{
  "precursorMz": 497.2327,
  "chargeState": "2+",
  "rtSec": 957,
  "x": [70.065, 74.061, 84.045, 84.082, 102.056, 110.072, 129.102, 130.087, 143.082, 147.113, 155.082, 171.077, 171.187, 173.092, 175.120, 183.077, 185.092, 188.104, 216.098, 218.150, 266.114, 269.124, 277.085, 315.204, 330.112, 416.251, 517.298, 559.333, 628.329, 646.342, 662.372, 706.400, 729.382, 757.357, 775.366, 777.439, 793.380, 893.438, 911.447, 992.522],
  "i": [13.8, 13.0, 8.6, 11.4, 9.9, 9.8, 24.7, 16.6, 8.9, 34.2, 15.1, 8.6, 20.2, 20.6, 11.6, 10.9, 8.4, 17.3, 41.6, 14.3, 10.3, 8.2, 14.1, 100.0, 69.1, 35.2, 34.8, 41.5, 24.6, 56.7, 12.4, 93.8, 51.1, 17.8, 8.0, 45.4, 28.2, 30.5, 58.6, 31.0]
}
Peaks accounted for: P immonium (70.065) | T immonium (74.061) | E-18 immonium (84.045) | K-17 immonium (84.082) | a1 (102.056) | y1-18 (129.102) | y1-17 (130.087) | y1 (147.113) | a2 (173.092) | b2-18 (183.077) | y2 (218.150) | int(M(ox)E) (277.085) | y3 (315.204) | b3-18 (330.112) | y4 (416.251) | y5 (517.298) | y6-18 (628.329) | y6 (646.342) | y7-64 (729.382) | y7-18 (775.366) | y7 (793.380)
Best match: EAM(ox)ETTPAK
Match probability: 99%
Other candidates: nothing close
Precursor error: +2.4 ppm
Share of listed intensity explained: 55%
Cleavages seen: 7 of 8
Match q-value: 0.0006
Protein's organism: Homo sapiens
Precursor neutral mass: 992.451 Da

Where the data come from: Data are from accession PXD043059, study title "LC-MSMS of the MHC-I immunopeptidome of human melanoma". Sample organism: Homo sapiens. The sample: extract: MHC class I immunoprecipitated peptides. Data were acquired on peptides that had not been treated with a protease. Measured on orbitrap.